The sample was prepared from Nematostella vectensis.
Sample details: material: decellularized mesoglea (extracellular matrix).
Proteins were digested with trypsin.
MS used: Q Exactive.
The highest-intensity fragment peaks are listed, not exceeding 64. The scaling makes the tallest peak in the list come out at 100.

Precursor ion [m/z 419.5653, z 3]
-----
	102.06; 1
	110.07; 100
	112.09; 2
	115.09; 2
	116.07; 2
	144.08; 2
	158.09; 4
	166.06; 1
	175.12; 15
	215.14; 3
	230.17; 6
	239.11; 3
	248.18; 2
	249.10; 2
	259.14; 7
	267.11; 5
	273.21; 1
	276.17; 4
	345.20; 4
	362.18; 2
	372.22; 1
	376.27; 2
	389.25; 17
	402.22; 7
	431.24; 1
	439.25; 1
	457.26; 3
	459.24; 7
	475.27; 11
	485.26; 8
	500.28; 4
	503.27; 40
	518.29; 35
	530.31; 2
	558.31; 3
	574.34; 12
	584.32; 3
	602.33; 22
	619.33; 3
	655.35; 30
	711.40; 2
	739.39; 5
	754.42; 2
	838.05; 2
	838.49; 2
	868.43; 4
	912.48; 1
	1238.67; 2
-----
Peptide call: [+229.1629]-DGTVHELTR (confidence 99%)
Elemental formula: C50[13C]4H90N15[15N]O18
Calculated mass: 1255.6724 Da
Error: +1.4 ppm
Matched intensity: 90%
Backbone bonds with an ion: 8 of 8
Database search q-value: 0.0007
Taxon: Nematostella vectensis
Neutral mass: 1255.674 Da
Stretches of unproven order: none
Peak annotations:
-----
	102.06; 1 immonium E
	110.07; 100 immonium H
	112.09; 2 immonium R-NH3
	115.09; 2 unassigned
	116.07; 2 unassigned
	144.08; 2 unassigned
	158.09; 4 y1-NH3
	166.06; 1 unassigned
	175.12; 15 y1
	215.14; 3 internal-LT
	230.17; 6 whole tag
	239.11; 3 internal-HE-CO
	248.18; 2 unassigned
	249.10; 2 internal-HE-H2O
	259.14; 7 y2-NH3
	267.11; 5 internal-HE
	273.21; 1 unassigned
	276.17; 4 y2
	345.20; 4 b1
	362.18; 2 unassigned
	372.22; 1 y3-NH3
	376.27; 2 unassigned
	389.25; 17 y3
	402.22; 7 b2
	431.24; 1 unassigned
	439.25; 1 unassigned
	457.26; 3 unassigned
	459.24; 7 unassigned
	475.27; 11 a3
	485.26; 8 b3-H2O
	500.28; 4 y4-H2O
	503.27; 40 b3
	518.29; 35 y4
	530.31; 2 unassigned
	558.31; 3 unassigned
	574.34; 12 a4
	584.32; 3 b4-H2O
	602.33; 22 b4
	619.33; 3 unassigned
	655.35; 30 y5
	711.40; 2 a5
	739.39; 5 b5
	754.42; 2 y6
	838.05; 2 unassigned
	838.49; 2 unassigned
	868.43; 4 b6
	912.48; 1 y8
	1238.67; 2 unassigned
-----